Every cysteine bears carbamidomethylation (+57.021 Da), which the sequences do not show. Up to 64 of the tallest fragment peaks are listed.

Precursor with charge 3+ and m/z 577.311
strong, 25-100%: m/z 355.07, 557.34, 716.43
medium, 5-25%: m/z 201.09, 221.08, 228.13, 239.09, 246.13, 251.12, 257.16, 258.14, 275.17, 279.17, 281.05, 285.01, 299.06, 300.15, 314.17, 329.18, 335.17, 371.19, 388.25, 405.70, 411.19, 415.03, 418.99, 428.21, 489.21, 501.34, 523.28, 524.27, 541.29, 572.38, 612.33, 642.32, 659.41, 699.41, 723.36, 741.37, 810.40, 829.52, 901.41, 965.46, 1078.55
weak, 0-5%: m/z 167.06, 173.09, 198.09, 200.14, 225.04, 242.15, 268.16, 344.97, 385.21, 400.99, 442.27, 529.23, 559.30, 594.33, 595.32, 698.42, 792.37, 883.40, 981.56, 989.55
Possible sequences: {"QVAELAECIGSALIQK": 0.99}
Mods: only the fixed ones | Cleavages seen: 12 of 15 | Neutral mass: 1728.911 Da
Peak assignments: 200.14 -> a2, 228.13 -> b2, 257.16 -> y2-H2O, 258.14 -> y2-NH3, 275.17 -> y2, 300.15 -> internal-VAE, 314.17 -> internal-AEL, 329.18 -> internal-IGSA, 385.21 -> internal-AELA, 388.25 -> y3, 411.19 -> b4-NH3, 428.21 -> b4, 501.34 -> y4, 523.28 -> b5-H2O, 524.27 -> b5-NH3, 541.29 -> b5, 572.38 -> y5, 594.33 -> b6-H2O, 595.32 -> y11²⁺, 612.33 -> b6, 659.41 -> y6, 698.42 -> y7-H2O, 699.41 -> y7-NH3, 716.43 -> y7, 723.36 -> b7-H2O, 741.37 -> b7, 829.52 -> y8, 883.40 -> b8-H2O, 901.41 -> b8, 989.55 -> y9

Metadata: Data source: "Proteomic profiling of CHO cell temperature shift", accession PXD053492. This one is from Cricetulus griseus. Proteins were digested with trypsin. Instrument and fragmentation method: Orbitrap Eclipse, HCD.